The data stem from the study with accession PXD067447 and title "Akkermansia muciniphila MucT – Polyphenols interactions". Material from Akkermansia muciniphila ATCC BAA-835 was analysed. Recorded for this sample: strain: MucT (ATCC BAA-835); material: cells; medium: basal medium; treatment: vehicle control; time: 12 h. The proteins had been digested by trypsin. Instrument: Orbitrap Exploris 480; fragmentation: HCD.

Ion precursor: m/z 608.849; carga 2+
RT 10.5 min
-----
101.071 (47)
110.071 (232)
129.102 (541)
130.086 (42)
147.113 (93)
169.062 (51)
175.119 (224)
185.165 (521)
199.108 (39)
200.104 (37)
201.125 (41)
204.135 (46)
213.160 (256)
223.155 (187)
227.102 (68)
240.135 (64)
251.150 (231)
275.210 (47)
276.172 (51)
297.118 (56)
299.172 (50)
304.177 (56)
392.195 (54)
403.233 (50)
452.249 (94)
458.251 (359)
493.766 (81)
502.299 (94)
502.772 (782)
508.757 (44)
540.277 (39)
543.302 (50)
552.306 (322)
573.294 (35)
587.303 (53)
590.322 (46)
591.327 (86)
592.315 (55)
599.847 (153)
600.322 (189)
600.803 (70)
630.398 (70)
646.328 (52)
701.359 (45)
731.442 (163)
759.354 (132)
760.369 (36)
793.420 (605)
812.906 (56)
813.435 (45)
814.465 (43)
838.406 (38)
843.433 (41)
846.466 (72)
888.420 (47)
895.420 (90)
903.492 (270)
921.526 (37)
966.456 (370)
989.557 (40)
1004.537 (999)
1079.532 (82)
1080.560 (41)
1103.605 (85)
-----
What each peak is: 1004.537 is y9; 502.772 is y9++; 185.165 is a2; 552.306 is y10++; 903.492 is y8; 213.160 is b2; 175.119 is y1; 731.442 is y6; 599.847 is parent-H2O++; 502.299 is y4; 452.249 is y8++; 1103.605 is y10; 493.766 is y9-H2O++; 846.466 is y7; 630.398 is y5; 587.303 is b6; 543.302 is y10-H2O++; 403.233 is y3; 814.465 is b8; 201.125 is int. VT
First choice: IVTGDTKVVER
Estimated confidence: 99%
Next best: none found
Monoisotopic mass: 1215.6823 Da; Cleavages seen: 9 of 10; Observed mass: 1215.683 Da; Stretches of unproven order: V9-E10
Probably co-isolated: HLAGHQDPWR [z=2] - 251.150 is b2; 458.251 is y3; 759.354 is b7; 895.420 is y7; 966.456 is y8; 1079.532 is y9